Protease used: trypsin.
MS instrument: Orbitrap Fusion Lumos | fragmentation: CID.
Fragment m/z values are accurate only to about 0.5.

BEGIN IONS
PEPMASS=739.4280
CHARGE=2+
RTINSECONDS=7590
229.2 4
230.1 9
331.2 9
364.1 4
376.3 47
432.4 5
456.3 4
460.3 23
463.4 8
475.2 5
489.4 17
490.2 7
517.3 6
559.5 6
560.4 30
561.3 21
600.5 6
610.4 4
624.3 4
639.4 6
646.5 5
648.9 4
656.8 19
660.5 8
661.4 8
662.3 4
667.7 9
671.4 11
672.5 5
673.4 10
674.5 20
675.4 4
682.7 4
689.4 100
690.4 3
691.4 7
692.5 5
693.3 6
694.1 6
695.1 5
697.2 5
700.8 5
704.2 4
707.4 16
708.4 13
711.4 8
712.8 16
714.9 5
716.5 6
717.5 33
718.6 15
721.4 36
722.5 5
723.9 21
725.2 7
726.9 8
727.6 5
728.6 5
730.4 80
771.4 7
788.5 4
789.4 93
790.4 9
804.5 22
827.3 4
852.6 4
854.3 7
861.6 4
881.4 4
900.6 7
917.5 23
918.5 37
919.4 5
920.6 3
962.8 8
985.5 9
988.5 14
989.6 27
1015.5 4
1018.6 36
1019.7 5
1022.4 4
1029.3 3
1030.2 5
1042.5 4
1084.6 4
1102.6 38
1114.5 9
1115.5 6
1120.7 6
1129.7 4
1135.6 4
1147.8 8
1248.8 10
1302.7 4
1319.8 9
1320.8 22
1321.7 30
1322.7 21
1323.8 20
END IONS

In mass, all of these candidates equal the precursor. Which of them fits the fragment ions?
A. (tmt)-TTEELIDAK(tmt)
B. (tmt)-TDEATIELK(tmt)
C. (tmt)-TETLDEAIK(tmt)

C
How many b and y ions does each candidate match? 10 for A, 7 for B and 16 for C.

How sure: confident, 99%
Annotation: 376.3: y_1, 489.4: y_2, 560.4: y_3, 689.4: y_4, 804.5: y_5, 917.5: y_6, 1018.6: y_7, 331.2: b_1, 460.3: b_2, 561.3: b_3, 674.5: b_4, 789.4: b_5, 918.5: b_6, 989.6: b_7, 1102.6: b_8, 671.4: y_4-H2O, 1129.7: y_8-H2O, 771.4: b_5-H2O, 1084.6: b_8-H2O, 730.4: prec-H2O++, 490.2: y_2 isotope, 675.4: b_4 isotope, 690.4: y_4 isotope, 790.4: b_5 isotope, 919.4: b_6 isotope, 1019.7: y_7 isotope